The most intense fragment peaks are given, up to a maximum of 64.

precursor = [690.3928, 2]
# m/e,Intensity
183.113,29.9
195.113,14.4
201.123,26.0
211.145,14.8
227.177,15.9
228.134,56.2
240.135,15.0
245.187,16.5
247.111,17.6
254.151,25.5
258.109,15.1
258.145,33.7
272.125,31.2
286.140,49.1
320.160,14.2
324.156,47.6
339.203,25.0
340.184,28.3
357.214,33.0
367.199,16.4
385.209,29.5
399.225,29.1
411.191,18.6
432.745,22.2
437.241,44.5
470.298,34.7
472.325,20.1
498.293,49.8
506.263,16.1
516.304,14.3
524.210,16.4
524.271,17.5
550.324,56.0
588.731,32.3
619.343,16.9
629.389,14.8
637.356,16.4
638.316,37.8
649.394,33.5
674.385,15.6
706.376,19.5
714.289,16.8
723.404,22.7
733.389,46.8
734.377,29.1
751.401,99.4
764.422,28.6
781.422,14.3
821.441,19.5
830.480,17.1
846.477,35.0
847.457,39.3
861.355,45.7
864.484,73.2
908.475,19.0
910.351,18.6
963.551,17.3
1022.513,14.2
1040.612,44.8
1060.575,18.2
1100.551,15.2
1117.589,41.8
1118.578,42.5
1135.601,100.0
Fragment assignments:
245.187	y2
516.304	y5
629.389	y6
228.134	b2
638.316	b6
751.401	b7
864.484	b8
963.551	b9
1135.601	b11
227.177	y2-H2O
399.225	y4-H2O
498.293	y5-H2O
733.389	b7-H2O
734.377	b7-NH3
846.477	b8-H2O
847.457	b8-NH3
1060.575	b10-H2O
1117.589	b11-H2O
1118.578	b11-NH3
723.404	a7
195.113	int. PP
272.125	int. VDG
286.140	int. DGI
324.156	int. PPE
385.209	int. LVDG
411.191	int. SPPE
437.241	int. PPEI
550.324	int. PPEIL
649.394	int. PPEILV
Best hit: LNSPPEILVDGIL (0.99)
Molecular formula: C63H106N14O20
Cleavages seen: 6 of 12
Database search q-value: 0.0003
Source protein: DNA-directed RNA polymerase I subunit RPA49 (RPA49, Q01080)
Position in protein: 287-299
Neutral mass: 1378.771 Da
Cleavage: one end was not made by the enzyme
Residues the ladder does not order: L1-N2, S3-E6, D10-G11

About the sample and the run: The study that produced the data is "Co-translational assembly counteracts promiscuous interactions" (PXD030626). The biological material was derived from Saccharomyces cerevisiae. Conditions of this sample: material: affinity pull-down eluate. The digestion used trypsin. Source instrument: Orbitrap Fusion Lumos. Processing: isotope clusters collapsed and converted to charge 1; other peaks left as measured.